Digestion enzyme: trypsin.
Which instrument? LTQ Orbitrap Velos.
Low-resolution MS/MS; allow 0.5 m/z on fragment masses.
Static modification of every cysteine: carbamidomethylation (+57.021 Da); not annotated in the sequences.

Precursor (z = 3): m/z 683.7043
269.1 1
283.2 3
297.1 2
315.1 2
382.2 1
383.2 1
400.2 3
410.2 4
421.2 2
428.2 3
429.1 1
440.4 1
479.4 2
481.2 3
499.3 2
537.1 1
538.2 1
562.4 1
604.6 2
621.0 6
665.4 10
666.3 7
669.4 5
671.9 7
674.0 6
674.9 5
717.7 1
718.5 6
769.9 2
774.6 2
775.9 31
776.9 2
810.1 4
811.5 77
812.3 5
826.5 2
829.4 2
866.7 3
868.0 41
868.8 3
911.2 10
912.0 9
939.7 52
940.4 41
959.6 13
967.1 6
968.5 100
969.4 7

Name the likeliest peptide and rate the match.
#1 LGGSLADSYLDEGFLLDK(+4.03)K(+4.03) - confident

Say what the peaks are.
y2 (283.2), y12++ (718.5), y13++ (775.9), y14++ (811.5), y15++ (868.0), y16++ (911.2), y17++ (939.7), y18++ (968.5), b4 (315.1), b5 (428.2), b4-H2O (297.1), b5-H2O (410.2), b6-H2O (481.2), y18-H2O++ or b10-H2O (959.6)

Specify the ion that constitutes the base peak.
You are looking at y18++ at m/z 968.5, which corresponds to the last 18 residues (GGSLADSYLDEGFLLDKK), charge 2+.